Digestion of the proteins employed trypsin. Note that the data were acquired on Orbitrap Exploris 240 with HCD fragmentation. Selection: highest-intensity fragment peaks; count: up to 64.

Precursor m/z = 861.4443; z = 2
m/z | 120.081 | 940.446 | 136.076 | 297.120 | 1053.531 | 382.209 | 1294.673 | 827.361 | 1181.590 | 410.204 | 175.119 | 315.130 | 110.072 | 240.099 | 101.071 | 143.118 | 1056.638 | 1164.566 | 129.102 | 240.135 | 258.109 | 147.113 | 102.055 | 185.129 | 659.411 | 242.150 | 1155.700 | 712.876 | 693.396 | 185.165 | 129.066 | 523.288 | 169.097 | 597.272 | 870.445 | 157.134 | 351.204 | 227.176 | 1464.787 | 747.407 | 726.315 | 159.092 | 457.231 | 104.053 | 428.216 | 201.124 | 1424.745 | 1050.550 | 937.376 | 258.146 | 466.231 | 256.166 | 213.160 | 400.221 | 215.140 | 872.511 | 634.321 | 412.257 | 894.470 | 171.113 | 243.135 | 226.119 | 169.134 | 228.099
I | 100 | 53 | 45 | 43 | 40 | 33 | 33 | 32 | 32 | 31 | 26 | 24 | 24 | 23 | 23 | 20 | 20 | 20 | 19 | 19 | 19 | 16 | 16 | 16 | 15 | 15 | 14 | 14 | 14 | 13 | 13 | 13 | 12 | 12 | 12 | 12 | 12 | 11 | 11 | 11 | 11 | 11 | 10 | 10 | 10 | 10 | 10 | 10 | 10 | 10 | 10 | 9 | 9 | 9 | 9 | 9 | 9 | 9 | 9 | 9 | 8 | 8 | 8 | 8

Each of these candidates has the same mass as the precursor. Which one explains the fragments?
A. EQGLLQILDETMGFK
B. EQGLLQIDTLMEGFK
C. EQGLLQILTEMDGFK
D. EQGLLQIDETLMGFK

C (EQGLLQILTEMDGFK). b and y ions that find a matching peak: 11 for A, 10 for B, 14 for C and 10 for D.

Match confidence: very high, 99%
Matched peaks:
101.071 → immonium Q
102.055 → a1
104.053 → immonium M
120.081 → immonium F
129.102 → y1-H2O
143.118 → int GL-CO
147.113 → y1
171.113 → int GL
215.140 → int LT
227.176 → int LL
240.099 → b2-H2O
242.150 → int LQ
258.109 → b2
297.120 → b3-H2O
315.130 → b3
351.204 → y3
400.221 → a4
410.204 → b4-H2O
412.257 → int QGLL
428.216 → b4
466.231 → y4
523.288 → b5-H2O
597.272 → y5
726.315 → y6
827.361 → y7
940.446 → y8
1053.531 → y9
1164.566 → y10-NH3
1181.590 → y10
1294.673 → y11
1464.787 → y13